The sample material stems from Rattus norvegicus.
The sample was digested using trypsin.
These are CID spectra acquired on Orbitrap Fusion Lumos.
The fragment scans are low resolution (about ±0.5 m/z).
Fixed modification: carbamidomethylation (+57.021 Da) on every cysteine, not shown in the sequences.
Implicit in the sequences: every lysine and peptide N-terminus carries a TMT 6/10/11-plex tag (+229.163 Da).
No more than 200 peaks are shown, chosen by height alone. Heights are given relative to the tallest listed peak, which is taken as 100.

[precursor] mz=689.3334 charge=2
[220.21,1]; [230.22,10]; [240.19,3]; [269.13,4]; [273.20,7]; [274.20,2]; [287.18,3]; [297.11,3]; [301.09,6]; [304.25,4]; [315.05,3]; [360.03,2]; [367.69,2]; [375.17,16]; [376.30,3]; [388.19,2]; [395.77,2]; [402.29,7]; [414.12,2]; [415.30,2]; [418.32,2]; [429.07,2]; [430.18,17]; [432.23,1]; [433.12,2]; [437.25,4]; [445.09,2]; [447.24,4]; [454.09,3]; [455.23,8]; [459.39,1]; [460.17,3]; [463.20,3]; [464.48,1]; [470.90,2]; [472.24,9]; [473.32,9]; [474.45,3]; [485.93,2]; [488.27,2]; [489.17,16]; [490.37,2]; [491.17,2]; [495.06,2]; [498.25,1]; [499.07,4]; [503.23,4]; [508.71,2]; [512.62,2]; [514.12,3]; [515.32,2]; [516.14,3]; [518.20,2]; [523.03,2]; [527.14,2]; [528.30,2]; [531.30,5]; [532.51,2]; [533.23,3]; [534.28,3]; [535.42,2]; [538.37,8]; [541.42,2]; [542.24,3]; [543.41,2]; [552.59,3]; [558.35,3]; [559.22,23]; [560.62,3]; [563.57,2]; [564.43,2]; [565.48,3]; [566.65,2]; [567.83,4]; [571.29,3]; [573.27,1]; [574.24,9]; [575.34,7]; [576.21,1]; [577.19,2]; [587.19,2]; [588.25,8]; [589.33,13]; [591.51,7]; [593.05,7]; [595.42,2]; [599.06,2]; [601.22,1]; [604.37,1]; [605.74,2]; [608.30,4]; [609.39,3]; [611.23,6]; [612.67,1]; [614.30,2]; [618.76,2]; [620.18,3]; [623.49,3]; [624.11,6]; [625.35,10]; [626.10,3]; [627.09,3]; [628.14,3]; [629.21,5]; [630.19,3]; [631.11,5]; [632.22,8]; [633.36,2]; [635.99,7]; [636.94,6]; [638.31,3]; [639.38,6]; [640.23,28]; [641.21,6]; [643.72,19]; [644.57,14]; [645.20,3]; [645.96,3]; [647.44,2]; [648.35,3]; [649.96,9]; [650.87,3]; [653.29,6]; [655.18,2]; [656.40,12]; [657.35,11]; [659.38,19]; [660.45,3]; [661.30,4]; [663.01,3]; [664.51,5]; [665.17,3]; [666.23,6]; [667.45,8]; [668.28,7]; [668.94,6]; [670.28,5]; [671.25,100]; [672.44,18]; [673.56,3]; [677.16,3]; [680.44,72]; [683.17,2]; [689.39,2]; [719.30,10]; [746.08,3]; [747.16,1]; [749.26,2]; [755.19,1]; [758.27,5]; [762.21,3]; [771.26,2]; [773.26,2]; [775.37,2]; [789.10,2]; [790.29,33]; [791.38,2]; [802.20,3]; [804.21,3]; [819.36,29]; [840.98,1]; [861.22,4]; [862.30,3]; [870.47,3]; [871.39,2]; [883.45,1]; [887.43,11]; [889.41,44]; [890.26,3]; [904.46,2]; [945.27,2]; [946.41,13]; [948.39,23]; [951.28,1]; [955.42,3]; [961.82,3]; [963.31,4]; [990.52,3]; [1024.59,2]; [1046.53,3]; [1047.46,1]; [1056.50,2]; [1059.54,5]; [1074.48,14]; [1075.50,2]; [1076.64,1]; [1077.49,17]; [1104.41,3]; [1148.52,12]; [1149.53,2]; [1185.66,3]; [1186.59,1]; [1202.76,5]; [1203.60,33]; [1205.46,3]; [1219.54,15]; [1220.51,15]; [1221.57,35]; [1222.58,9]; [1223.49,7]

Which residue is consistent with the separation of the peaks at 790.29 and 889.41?
Spacing 99.12 -> valine (V), residue mass 99.07.

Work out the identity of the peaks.
273.20 a_1; 301.09 b_1; 402.29 a_2; 430.18 b_2; 472.24 y_4-17; 489.17 y_4; 531.30 a_3; 559.22 b_3; 571.29 y_5-17; 588.25 y_5; 659.38 y_6; 660.45 y_6+i; 680.44 p-18^2; 719.30 b_4; 790.29 b_5; 791.38 b_5+i; 819.36 y_7; 889.41 b_6; 890.26 b_6+i; 946.41 b_7; 948.39 y_8; 1056.50 b_8-18; 1074.48 b_8; 1075.50 b_8+i; 1077.49 y_9; 1203.60 b_9

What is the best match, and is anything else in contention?
  AEECAVGQER [0.99]

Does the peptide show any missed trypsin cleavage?
None.

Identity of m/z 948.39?
Assignment for m/z 948.39: y_8, i.e. the last 8 residues (ECAVGQER), charge 1+.